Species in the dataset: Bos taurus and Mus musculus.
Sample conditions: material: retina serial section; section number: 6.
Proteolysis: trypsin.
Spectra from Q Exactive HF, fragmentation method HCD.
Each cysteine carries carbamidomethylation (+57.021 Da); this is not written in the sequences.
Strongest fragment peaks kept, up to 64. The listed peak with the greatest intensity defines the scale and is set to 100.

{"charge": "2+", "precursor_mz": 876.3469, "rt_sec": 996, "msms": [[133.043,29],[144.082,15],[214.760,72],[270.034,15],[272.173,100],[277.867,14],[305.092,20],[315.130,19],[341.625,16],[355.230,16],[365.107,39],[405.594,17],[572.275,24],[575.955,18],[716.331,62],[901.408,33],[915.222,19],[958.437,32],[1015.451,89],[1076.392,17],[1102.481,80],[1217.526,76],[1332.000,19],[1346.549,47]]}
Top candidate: SGCTEDSGGGQGSGGGEPR, confident
PTMs: only the fixed ones
Formula: C64H102N24O32S
Cleavages seen: 10 of 18
Organism: Mus musculus
Measured neutral mass: 1750.679 Da
Matched peaks: 272.173 -> y2, 572.275 -> y6, 716.331 -> y8, 901.408 -> y10, 958.437 -> y11, 1015.451 -> y12, 1102.481 -> y13, 1217.526 -> y14, 1346.549 -> y15, 305.092 -> b3, 133.043 -> immonium C(cam)